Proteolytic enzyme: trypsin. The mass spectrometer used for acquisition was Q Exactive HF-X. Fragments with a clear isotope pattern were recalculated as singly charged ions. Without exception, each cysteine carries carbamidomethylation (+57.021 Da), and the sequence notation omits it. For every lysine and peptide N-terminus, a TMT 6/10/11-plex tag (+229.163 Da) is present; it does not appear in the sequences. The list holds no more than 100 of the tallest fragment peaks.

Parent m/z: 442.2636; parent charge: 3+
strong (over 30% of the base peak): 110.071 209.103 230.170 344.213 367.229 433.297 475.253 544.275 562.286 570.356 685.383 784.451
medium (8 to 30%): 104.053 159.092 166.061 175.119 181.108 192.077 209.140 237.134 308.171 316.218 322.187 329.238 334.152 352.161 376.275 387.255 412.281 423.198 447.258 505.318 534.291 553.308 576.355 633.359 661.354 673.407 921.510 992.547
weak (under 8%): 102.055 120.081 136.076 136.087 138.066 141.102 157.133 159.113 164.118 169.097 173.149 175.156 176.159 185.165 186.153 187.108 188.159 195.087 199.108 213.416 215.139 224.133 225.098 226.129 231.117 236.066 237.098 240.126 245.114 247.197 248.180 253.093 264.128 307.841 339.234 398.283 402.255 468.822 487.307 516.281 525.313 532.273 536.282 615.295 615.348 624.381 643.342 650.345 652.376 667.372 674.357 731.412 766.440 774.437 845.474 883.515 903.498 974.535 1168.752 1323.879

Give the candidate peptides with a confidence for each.
HWVPAEK
P(correct): 98%
Not ruled out: nothing close

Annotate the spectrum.
E immonium at 102.055, H immonium at 110.071, W immonium at 159.092, whole tag at 230.170, a(1) at 339.234, b(1) at 367.229, y(1) at 376.275, b(6)++ at 475.253, y(2)-H2O at 487.307, y(2) at 505.318, a(2) at 525.313, b(2) at 553.308, y(3) at 576.355, a(3) at 624.381, b(3) at 652.376, y(4) at 673.407, b(4)-H2O at 731.412

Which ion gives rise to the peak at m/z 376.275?
m/z 376.275 is labelled y(1), which refers to the last residue (K), charge 1+.

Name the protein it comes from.
Dysferlin (DYSF, O75923), residues 1026 to 1032.